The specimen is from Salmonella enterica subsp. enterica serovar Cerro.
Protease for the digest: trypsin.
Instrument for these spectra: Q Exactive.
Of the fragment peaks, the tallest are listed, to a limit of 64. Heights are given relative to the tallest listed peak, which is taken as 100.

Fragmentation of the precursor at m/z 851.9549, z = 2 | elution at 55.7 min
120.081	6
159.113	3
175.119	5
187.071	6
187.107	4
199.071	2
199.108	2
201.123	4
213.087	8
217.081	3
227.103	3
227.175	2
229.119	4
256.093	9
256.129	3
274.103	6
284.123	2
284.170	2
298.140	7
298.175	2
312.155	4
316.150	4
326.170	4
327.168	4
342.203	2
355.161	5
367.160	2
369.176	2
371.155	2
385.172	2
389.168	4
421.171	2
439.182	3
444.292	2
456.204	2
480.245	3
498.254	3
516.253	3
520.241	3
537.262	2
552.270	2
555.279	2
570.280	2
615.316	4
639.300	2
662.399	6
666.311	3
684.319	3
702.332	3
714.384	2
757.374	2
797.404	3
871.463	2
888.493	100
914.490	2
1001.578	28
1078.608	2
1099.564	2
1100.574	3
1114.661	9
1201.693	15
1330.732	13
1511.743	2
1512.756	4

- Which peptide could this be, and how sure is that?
  GESVESLIPEAFAVVR (99%)

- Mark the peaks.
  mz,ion
120.081,immonium F
159.113,int. SV-28
175.119,y1
187.071,b2
187.107,int. SV
199.071,int. ES-18
199.108,int. PE-28
201.123,int. SL
217.081,int. ES
227.103,int. PE
227.175,int. LI
229.119,int. VE
256.093,b3-18
274.103,b3
298.140,int. PEA
316.150,int. ESV
355.161,b4-18
444.292,y4
615.316,int. PEAFAV
662.399,y6
684.319,b7-18
702.332,b7
797.404,b8-18
871.463,y8-17
888.493,y8
1001.578,y9
1114.661,y10
1201.693,y11
1330.732,y12

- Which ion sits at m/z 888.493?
  The ion y8 gives the peak at m/z 888.493; it corresponds to the last 8 residues (PEAFAVVR), charge 1+.

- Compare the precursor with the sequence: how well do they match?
  Error +0.9 ppm vs. calculated m/z 851.9542.

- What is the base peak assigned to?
  The ion observed at m/z 888.493 is y8. It represents the last 8 residues (PEAFAVVR), charge 1+.

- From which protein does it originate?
  Protein translocase subunit SecA (secA, Q8ZRT7, Salmonella typhimurium), residues 57 to 72 (not unique: other genes encoding it, 2).